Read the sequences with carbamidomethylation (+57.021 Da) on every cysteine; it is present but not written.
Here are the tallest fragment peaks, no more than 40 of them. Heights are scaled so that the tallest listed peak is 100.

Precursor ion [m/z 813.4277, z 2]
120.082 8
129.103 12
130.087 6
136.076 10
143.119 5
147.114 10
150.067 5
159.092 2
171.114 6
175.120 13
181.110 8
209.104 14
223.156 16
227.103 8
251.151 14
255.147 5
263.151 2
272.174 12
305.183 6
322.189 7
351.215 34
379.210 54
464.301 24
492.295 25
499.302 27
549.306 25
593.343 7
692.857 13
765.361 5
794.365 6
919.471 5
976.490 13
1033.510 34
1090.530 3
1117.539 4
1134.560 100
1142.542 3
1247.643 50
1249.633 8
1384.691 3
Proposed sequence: GLAHITGGGFTDNIPR
Assignment confidence: 99%
Mods: none | Monoisotopic mass: 1624.8322 Da | Error: +5.3 ppm | Share of listed intensity explained: 82% | Backbone bonds with an ion: 10 of 15 | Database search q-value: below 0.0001 | Neutral mass: 1624.841 Da
Ion assignments: 1134.56 -> y11 | 379.21 -> b4 | 1247.64 -> y12 | 1033.51 -> y10 | 351.22 -> a4 | 499.30 -> y4 | 492.30 -> b5 | 464.30 -> a5 | 223.16 -> internal HI-CO | 209.10 -> internal AH | 251.15 -> internal HI | 692.86 -> y13^2 | 175.12 -> y1 | 976.49 -> y9 | 272.17 -> y2 | 181.11 -> internal AH-CO | 120.08 -> imm F | 322.19 -> internal LAH | 593.34 -> b6 | 171.11 -> b2 | 143.12 -> a2 | 919.47 -> y8 | 255.15 -> y2-NH3 | 1117.54 -> y11-NH3 | 1384.69 -> y13

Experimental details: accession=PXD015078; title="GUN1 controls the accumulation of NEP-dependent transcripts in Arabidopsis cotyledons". Source species: Arabidopsis thaliana. Protein digestion was performed with trypsin. Instrument used: Q Exactive.